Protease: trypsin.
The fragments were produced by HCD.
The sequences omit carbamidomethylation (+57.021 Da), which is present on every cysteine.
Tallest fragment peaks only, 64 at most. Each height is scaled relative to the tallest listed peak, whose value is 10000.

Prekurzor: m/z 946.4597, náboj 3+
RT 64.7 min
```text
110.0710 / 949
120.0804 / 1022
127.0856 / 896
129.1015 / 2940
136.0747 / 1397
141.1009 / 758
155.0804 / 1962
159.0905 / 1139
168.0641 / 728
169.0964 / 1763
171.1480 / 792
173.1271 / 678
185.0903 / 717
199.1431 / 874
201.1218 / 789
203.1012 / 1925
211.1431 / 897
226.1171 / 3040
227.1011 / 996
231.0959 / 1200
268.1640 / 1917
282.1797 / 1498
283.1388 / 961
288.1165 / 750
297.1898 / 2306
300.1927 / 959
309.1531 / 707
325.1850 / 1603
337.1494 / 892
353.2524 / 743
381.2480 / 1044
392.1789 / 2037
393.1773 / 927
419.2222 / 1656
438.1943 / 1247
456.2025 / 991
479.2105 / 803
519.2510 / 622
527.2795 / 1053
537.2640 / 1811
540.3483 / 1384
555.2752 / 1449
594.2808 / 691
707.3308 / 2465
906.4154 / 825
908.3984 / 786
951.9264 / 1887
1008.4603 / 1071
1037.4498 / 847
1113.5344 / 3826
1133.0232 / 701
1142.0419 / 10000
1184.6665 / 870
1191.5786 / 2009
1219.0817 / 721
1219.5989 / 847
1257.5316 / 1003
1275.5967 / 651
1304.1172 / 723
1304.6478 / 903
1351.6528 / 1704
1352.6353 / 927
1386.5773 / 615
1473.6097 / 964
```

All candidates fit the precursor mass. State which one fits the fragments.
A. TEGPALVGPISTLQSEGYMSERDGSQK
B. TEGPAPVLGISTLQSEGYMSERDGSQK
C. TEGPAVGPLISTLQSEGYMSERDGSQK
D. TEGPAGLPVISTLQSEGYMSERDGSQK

C (TEGPAVGPLISTLQSEGYMSERDGSQK). Match counts for b and y ions: 14 for A, 14 for B, 17 for C and 14 for D.

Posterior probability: 0.99
Annotation:
mz,ion
127.0856,int GP-CO
129.1015,y1-H2O
136.0747,imm Y
141.1009,int PA-CO
155.0804,int GP
169.0964,int PA
173.1271,int IS-CO
201.1218,int IS
203.1012,a2
211.1431,int PL
226.1171,int GPA
231.0959,b2
268.1640,int PAV
288.1165,b3
325.1850,int GPAV
381.2480,int GPLI
419.2222,y4
438.1943,b5-H2O
456.2025,b5
527.2795,a6
537.2640,b6-H2O
555.2752,b6
594.2808,b7-H2O
906.4154,y8
908.3984,y16²⁺
951.9264,y17²⁺
1008.4603,y18²⁺
1037.4498,y9
1113.5344,y20²⁺
1133.0232,y21-H2O²⁺
1142.0419,y21²⁺
1191.5786,y22²⁺
1257.5316,y11
1275.5967,y24²⁺
1304.1172,y25²⁺
1386.5773,y12
1473.6097,y13